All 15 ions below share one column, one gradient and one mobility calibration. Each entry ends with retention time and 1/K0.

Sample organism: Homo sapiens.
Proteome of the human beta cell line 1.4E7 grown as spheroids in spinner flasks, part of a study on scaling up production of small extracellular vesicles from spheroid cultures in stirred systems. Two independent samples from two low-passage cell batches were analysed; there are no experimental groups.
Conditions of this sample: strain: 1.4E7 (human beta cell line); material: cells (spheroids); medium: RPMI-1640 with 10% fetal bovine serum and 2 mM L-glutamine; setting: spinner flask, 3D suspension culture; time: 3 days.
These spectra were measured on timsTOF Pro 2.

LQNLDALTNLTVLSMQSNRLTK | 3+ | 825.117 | 40.4 min | 1.060
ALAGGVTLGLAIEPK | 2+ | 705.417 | 35.1 min | 1.075
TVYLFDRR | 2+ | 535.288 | 20.7 min | 0.861
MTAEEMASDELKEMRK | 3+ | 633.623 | 29.7 min | 0.885
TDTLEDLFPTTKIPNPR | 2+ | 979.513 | 35.5 min | 1.166
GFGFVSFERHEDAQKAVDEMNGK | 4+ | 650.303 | 27.7 min | 0.873
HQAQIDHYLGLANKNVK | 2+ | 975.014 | 19.1 min | 1.159
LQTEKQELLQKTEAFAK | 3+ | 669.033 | 22.6 min | 0.937
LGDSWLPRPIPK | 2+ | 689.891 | 29.2 min | 0.984
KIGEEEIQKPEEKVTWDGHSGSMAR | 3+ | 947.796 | 16.5 min | 1.101
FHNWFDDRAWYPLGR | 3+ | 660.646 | 36.1 min | 0.899
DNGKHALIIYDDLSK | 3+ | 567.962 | 25.8 min | 0.777
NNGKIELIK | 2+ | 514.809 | 13.7 min | 0.853
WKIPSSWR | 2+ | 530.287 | 27.7 min | 0.851
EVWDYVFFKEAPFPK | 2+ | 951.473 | 41.3 min | 1.168